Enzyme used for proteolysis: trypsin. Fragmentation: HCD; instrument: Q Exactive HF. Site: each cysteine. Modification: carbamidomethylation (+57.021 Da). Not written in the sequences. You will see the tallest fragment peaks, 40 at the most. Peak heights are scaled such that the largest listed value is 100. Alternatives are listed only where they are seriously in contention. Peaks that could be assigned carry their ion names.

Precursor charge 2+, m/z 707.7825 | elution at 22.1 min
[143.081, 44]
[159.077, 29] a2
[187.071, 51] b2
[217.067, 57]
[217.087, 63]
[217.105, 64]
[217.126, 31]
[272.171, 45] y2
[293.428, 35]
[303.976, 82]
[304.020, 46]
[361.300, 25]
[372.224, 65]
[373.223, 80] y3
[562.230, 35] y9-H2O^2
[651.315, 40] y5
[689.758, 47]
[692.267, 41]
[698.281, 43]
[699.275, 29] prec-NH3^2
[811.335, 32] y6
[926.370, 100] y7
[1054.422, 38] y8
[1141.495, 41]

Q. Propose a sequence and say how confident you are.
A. DASSQDCYDTPR (prob. 99%)

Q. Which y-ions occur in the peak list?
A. y2, y3, y5, y6, y7 and y8.

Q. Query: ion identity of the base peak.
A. The ion at m/z 926.370 is y7, corresponding to the last 7 residues (DCYDTPR), charge 1+.

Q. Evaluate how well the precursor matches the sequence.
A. The error is +2.7 ppm, given a calculated m/z of 707.7806.